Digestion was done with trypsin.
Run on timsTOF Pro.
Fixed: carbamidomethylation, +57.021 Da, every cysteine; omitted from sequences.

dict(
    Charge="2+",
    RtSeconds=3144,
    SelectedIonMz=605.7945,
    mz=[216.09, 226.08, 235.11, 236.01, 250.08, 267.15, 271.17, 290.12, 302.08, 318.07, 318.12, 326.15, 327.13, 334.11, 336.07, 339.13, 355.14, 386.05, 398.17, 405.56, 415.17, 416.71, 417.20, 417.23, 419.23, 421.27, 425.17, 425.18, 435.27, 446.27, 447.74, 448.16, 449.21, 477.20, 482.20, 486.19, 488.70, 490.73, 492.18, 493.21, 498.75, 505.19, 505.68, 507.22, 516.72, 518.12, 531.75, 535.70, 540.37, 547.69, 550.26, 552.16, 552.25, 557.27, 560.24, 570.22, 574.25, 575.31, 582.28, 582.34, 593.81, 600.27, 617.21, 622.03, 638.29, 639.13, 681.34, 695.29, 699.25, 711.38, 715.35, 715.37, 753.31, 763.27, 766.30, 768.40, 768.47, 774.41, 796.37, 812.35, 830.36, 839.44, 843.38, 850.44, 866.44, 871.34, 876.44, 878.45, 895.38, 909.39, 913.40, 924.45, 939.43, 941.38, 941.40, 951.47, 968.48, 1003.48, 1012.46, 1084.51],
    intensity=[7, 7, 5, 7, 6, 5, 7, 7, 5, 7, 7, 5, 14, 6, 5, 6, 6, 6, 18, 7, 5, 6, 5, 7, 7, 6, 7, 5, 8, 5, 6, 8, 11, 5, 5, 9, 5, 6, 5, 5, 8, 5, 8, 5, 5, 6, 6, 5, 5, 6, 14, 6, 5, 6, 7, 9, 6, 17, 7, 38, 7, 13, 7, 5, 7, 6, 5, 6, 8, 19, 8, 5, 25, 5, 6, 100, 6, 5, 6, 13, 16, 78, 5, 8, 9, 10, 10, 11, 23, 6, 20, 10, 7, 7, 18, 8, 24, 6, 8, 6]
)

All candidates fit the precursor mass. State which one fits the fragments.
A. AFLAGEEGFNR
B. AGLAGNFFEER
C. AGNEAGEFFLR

Candidate C: AGNEAGEFFLR.

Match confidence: confident, 99%
What each peak is: 435.27 (y3), 582.34 (y4), 711.38 (y5), 768.40 (y6), 839.44 (y7), 968.48 (y8), 271.17 (y2-NH3), 226.08 (b3-NH3), 425.18 (b5-H2O), 482.20 (b6-H2O)